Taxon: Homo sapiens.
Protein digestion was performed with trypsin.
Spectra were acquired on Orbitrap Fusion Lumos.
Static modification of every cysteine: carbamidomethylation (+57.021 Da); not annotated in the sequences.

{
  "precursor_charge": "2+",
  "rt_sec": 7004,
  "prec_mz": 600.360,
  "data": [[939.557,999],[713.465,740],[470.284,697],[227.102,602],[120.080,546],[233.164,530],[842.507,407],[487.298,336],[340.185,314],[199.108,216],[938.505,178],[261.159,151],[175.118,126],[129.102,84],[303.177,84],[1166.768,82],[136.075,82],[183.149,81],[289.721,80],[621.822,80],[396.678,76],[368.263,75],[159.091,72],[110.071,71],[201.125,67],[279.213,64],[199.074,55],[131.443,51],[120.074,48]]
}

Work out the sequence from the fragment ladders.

The precursor at m/z 600.360, charge 2+, has a neutral mass of 1198.705 Da.

y ladder (C-terminus first), start = water + proton (19.018):
y1 175.118: +156.100 = R
y2 303.177: +128.059 = Q
y4 487.298: +184.121 = a gap (could be A + L/I, in either order)
y6 713.465: +226.167 = perhaps L/I + L/I
y7 842.507: +129.042 = E
y8 939.557: +97.050 = P
Delta (MH+ - last y): 260.16 = a gap (could be F + L/I, in either order)

Combined: [260.16 Da]PE[226.167 Da][184.121 Da]QR. These steps give only the mass of each gap.

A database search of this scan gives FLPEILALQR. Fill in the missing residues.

FL weighs 260.152, for the gap of 260.16.
IL weighs 226.168, for the gap of 226.167.
AL weighs 184.121, for the gap of 184.121.
Its calculated mass is 1198.707 Da, and the precursor gives 1198.705.

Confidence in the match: confident
Annotation:
939.557	y8
713.465	y6
470.284	y8^2+
227.102	internal PE
120.080	Imm-F
233.164	a2
842.507	y7
487.298	y4
340.185	internal LPE
199.108	internal PE-CO
261.159	b2
175.118	y1
303.177	y2